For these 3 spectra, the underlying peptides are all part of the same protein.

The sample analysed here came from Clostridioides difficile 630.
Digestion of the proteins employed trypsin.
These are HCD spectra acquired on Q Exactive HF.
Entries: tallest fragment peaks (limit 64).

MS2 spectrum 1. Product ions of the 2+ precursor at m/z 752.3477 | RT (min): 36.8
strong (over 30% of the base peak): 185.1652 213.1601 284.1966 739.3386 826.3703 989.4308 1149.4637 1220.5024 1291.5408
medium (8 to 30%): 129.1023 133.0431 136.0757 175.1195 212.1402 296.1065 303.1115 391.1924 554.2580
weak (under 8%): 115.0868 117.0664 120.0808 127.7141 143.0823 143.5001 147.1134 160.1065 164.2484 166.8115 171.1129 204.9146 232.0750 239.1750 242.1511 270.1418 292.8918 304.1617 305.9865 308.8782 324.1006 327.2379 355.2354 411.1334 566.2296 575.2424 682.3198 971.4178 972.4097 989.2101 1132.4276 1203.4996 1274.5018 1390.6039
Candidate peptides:
- LVAAC[+57.0215]YSGQYSER | 0.99
What each peak is: y1 +R = 175.1195, y2 +E = 304.1617, y3 +S = 391.1924, y4 +Y = 554.2580, y5 +Q = 682.3198, y6 +G = 739.3386, y7 +S = 826.3703, y8 +Y = 989.4308, y9 +C[+57.0215] = 1149.4637, y9^2 = 575.2424, y10 +A = 1220.5024, y11 +A = 1291.5408, y12 +V = 1390.6039, b2 +LV = 213.1601, b3 +A = 284.1966, b4 +A = 355.2354, y8-H2O = 971.4178, y8-NH3 = 972.4097, y9-NH3 = 1132.4276, y9-H2O^2 = 566.2296, y11-NH3 = 1274.5018, a2 = 185.1652, a4 = 327.2379, AA-CO internal = 115.0868, AA internal = 143.0823, VA internal = 171.1129, AC[+57.0215] internal = 232.0750, VAA internal = 242.1511, C[+57.0215]Y-CO internal = 296.1065, AAC[+57.0215] internal = 303.1115, C[+57.0215]Y internal = 324.1006, C[+57.0215]YS internal = 411.1334, immonium C(cam) = 133.0431, immonium Y = 136.0757

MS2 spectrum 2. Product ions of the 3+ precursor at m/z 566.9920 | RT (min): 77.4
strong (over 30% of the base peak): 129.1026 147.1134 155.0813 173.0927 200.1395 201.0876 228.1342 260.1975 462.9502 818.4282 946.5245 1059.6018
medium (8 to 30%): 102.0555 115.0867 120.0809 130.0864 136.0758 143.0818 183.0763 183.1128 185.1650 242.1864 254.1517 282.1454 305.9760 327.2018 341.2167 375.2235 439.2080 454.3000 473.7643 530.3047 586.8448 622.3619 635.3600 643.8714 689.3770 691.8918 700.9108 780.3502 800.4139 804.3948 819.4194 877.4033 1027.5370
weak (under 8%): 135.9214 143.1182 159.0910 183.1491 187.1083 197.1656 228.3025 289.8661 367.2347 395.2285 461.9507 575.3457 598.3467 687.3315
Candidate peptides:
- EAVLNILKENSIDLK | 0.99
What each peak is: y1 +K = 147.1134, y2 +L = 260.1975, y3 +D = 375.2235, y5 +SI = 575.3457, y6 +N = 689.3770, y7 +E = 818.4282, y8 +K = 946.5245, y8^2 = 473.7643, y9 +L = 1059.6018, y9^2 = 530.3047, y10^2 +I = 586.8448, y11^2 +N = 643.8714, b2 +EA = 201.0876, y1-H2O = 129.1026, y1-NH3 = 130.0864, y2-H2O = 242.1864, y7-H2O = 800.4139, y11-NH3^2 = 635.3600, y12-NH3^2 = 691.8918, b2-H2O = 183.0763, b3-H2O = 282.1454, b4-H2O = 395.2285, b6-H2O = 622.3619, a1 = 102.0555, a2 = 173.0927, LN-CO internal = 200.1395, LN internal = 228.1342, VLN internal = 327.2018, LNI internal = 341.2167, LNIL internal = 454.3000

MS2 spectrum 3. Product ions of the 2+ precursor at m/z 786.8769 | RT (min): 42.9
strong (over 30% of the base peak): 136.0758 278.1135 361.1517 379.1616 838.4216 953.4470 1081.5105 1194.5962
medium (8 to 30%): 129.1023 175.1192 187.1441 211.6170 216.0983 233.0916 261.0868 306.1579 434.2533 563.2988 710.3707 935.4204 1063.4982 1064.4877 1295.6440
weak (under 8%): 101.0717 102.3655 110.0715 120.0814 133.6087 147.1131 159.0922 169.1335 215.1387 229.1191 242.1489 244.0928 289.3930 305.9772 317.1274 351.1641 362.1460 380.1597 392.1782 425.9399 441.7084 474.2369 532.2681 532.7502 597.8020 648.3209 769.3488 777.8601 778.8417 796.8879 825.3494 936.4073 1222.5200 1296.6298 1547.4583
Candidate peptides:
- YNTIQDQFEMRK | 0.99
What each peak is: y1 +K = 147.1131, y3 +MR = 434.2533, y4 +E = 563.2988, y5 +F = 710.3707, y6 +Q = 838.4216, y7 +D = 953.4470, y8 +Q = 1081.5105, y9 +I = 1194.5962, y9^2 = 597.8020, y10 +T = 1295.6440, y10^2 = 648.3209, b2 +YN = 278.1135, b3 +T = 379.1616, y1-H2O = 129.1023, y8-H2O = 1063.4982, y8-NH3 = 1064.4877, y8-NH3^2 = 532.7502, b2-NH3 = 261.0868, b3-H2O = 361.1517, b4-H2O = 474.2369, a3 = 351.1641, TI-CO internal = 187.1441, TI internal = 215.1387, NT internal = 216.0983, IQ internal = 242.1489, QD internal = 244.0928, immonium Q = 101.0717, immonium F = 120.0814, immonium Y = 136.0758

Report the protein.
Probable butyrate kinase (buk2, Q181W4).

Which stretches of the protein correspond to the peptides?
YNTIQDQFEMRK (41-52), EAVLNILKENSIDLK (53-67), LVAACYSGQYSER (222-234).

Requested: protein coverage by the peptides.
11% of the protein: 40 of 356 residues.